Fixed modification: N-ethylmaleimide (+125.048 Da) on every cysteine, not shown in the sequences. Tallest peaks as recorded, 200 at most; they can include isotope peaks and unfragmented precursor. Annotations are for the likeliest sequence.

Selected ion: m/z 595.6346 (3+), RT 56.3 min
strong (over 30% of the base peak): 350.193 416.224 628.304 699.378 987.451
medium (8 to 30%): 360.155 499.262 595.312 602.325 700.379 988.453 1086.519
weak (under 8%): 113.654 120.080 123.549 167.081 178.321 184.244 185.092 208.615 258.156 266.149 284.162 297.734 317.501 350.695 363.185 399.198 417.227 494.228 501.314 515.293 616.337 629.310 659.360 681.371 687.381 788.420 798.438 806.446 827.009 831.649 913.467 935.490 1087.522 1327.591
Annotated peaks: 416.224 = y(4), 208.615 = y(4)++, 515.293 = y(5), 602.325 = y(6), 699.378 = y(7), 350.193 = y(7)++, 913.467 = y(9), 499.262 = b(4), 628.304 = b(5), 363.185 = b(6)++, 987.451 = b(8), 494.228 = b(8)++, 1086.519 = b(9), 399.198 = y(4)-NH3, 681.371 = y(7)-H2O, 167.081 = internal PS-H2O, 185.092 = internal PS, 266.149 = internal VPS-H2O, 284.162 = internal VPS, 360.155 = internal PFD, 120.080 = imm F, 350.695 = y(7)++ isotope, 417.227 = y(4) isotope, 629.310 = b(5) isotope, 700.379 = y(7) isotope, 988.453 = b(8) isotope, 1087.522 = b(9) isotope
Candidate: RINDEPFDVPSVPGSR
Posterior probability: 0.99
Mods: none | Elemental formula: C77H121N23O26 | Calculated monoisotopic mass: 1783.8853 Da | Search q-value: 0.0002

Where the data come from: Organisms in this study: Yarrowia lipolytica and Rhodotorula toruloides. Experimental condition: strain: IFO0880; material: cells; method: label-free data-dependent acquisition, Orbitrap Fusion Lumos. The sample was digested using trypsin. Frag. method: HCD.